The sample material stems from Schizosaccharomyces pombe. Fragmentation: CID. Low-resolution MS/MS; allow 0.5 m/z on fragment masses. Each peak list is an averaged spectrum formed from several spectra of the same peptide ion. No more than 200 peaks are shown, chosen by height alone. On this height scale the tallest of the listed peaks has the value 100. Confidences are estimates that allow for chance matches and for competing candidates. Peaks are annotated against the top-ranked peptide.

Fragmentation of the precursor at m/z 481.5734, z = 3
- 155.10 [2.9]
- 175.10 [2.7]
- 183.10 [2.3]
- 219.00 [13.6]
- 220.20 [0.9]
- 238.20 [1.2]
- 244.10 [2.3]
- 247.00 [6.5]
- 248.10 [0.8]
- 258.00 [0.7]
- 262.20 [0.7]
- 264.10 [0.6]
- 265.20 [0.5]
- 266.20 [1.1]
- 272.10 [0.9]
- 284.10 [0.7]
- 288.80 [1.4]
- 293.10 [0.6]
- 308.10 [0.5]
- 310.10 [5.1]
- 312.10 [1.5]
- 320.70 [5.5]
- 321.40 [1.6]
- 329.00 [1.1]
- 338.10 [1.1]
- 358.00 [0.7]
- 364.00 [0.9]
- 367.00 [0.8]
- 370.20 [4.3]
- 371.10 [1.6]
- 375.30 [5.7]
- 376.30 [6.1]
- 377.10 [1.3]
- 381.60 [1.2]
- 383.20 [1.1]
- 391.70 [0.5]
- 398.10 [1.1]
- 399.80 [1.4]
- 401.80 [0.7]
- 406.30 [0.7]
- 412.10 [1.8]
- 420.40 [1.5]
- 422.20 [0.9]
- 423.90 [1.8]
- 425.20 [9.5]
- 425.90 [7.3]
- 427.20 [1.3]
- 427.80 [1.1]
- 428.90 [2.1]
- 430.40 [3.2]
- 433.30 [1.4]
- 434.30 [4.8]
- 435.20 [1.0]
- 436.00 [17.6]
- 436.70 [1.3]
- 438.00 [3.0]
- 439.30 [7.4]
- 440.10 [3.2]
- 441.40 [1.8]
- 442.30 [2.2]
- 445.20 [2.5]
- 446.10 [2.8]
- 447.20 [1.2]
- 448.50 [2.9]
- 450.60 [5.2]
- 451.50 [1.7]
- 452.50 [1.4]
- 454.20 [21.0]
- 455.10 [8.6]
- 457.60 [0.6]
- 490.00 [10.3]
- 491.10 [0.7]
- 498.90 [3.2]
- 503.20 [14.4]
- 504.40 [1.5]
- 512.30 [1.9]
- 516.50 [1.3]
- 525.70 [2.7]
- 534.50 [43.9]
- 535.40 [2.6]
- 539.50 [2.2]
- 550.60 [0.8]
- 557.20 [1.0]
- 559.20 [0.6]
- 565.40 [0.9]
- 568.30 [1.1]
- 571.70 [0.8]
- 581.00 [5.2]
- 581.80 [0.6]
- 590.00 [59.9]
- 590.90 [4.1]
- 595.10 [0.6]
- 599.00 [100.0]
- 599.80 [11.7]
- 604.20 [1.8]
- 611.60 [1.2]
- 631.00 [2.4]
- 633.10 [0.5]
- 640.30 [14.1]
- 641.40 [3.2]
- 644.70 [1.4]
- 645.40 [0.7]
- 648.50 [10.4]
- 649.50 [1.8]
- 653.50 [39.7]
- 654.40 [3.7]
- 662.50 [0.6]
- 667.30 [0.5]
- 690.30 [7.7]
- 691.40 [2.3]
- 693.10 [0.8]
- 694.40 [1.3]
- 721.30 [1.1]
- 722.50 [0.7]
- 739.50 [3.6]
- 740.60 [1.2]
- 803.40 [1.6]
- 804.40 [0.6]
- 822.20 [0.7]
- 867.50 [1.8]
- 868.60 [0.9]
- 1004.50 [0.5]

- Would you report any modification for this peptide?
  Yes. What should be reported: oxidation on M1.

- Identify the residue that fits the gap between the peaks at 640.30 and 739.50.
  The interval measures 99.20 and matches valine (V), residue mass 99.07.

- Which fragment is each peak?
  175.10 (y1), 375.30 (y3), 503.20 (y4), 640.30 (y5), 320.70 (y5^2+), 739.50 (y6), 370.20 (y6^2+), 434.30 (y7^2+), 498.90 (y8^2+), 534.50 (y9^2+), 599.00 (y10^2+), 648.50 (y11^2+), 247.00 (b2), 376.30 (b3), 425.20 (y7-H2O^2+), 490.00 (y8-H2O^2+), 590.00 (y10-H2O^2+), 219.00 (a2), 377.10 (b3 M+1), 504.40 (y4 M+1), 641.40 (y5 M+1), 740.60 (y6 M+1)

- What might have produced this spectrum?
  - M(+15.99)VEAEQVHQSLR, probability 99%

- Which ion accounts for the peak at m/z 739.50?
  m/z 739.50 is y6: the last 6 residues (VHQSLR), charge 1+.

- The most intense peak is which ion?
  The peak at m/z 599.00 belongs to y10^2+, i.e. the last 10 residues (EAEQVHQSLR), charge 2+.

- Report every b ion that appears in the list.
  b2 and b3.